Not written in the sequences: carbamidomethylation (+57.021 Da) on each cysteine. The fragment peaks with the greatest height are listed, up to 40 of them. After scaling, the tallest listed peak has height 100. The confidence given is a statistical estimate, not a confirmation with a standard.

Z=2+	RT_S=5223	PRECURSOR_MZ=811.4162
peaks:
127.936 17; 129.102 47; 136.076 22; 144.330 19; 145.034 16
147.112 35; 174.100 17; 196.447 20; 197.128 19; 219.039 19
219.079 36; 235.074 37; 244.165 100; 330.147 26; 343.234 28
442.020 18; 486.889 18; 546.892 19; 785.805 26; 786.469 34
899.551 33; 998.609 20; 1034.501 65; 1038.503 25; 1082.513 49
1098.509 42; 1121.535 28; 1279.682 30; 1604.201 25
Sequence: GTSPGCYLSGSLVVPK, 0.90
PTMs: only the fixed ones | Theoretical neutral mass: 1620.8181 Da | Explained intensity: 34% | Cleavages seen: 5 of 15 | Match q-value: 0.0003 | Protein match: Tripeptidyl-peptidase 2 (TPP2, A0A671TKE1) | Protein positions: 963-978 | Protein's organism: Sparus aurata
Fragment ions: y2 244.17; y1-H2O 129.10; y1 147.11; y8 786.47; y9 899.55; y3 343.23; imm Y 136.08

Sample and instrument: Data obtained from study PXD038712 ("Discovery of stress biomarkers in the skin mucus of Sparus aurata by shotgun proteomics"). Organism: Sparus aurata. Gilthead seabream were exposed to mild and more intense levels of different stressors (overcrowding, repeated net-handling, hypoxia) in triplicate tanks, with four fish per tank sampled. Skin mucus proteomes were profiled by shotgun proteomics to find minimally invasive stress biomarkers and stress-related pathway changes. The sample: material: skin mucus; treatment: hypoxia. The digest was prepared with trypsin. For these measurements the instrument was Q Exactive.